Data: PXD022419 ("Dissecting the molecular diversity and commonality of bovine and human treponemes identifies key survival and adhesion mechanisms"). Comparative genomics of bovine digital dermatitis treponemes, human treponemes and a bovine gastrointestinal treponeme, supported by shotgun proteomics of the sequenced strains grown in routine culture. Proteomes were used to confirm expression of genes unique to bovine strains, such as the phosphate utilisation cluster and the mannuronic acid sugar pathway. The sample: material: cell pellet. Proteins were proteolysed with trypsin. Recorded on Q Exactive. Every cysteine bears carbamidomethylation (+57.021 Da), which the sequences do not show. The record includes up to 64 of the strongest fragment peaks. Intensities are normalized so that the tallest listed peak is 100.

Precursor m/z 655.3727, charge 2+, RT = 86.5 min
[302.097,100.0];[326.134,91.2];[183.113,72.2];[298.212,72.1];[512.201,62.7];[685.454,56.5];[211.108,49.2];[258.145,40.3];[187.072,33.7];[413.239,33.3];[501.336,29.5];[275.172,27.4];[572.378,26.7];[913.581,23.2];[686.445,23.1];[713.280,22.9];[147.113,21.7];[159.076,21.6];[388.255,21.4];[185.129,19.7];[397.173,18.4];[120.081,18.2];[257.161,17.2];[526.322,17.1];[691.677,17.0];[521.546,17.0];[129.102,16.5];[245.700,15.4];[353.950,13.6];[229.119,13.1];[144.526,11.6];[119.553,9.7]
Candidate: (pyro)-QVDADILALLQK
Chance of being right: 0.99
Runners-up: none
Chemical formula: C59H100N14O19; Theoretical neutral mass: 1308.7289 Da; Precursor error: +1.5 ppm; Intensity explained: 84%; Bonds covered: 10 of 11; Observed mass: 1308.731 Da
Ions assigned: 302.097: internal DAD, 326.134: b3, 183.113: a2, 298.212: internal ILA, 512.201: b5, 685.454: y6, 211.108: b2, 258.145: y2-NH3, 187.072: internal DA, 413.239: internal ADIL, 501.336: y4, 275.172: y2, 572.378: y5, 913.581: y8, 147.113: y1, 159.076: internal DA-CO, 388.255: y3, 185.129: internal LA, 397.173: b4, 257.161: y2-H2O, 129.102: y1-H2O, 229.119: internal DI